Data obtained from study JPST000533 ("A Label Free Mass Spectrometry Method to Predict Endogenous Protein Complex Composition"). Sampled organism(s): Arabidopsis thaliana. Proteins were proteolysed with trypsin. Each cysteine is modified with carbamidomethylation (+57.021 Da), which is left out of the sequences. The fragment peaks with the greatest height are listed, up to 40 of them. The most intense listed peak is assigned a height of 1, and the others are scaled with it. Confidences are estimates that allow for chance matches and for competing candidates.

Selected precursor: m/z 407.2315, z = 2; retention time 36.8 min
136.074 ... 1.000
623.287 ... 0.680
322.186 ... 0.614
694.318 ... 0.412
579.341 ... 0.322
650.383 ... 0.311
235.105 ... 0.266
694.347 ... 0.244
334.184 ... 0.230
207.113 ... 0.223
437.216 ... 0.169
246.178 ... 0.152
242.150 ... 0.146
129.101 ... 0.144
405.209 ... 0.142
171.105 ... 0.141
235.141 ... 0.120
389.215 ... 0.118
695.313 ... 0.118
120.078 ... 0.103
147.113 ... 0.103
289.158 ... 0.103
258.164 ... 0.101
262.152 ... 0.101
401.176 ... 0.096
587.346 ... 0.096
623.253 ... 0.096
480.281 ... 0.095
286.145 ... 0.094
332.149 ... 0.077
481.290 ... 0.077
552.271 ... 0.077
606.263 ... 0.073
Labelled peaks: 136.07 is Imm-Y, 579.34 is y5, 650.38 is y6, 235.11 is b2, 207.11 is a2, 246.18 is y2, 242.15 is AVA internal, 129.10 is y1-H2O, 405.21 is b4, 147.11 is y1, 480.28 is y4
Proposed peptides:
1. YAVAYVK	near certain
Molecular formula: C40H60N8O10
Calculated monoisotopic mass: 812.4432 Da
Precursor error: +6.4 ppm
Share of listed intensity explained: 42%
Backbone bonds with an ion: 6 of 6
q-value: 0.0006
Observed mass: 812.448 Da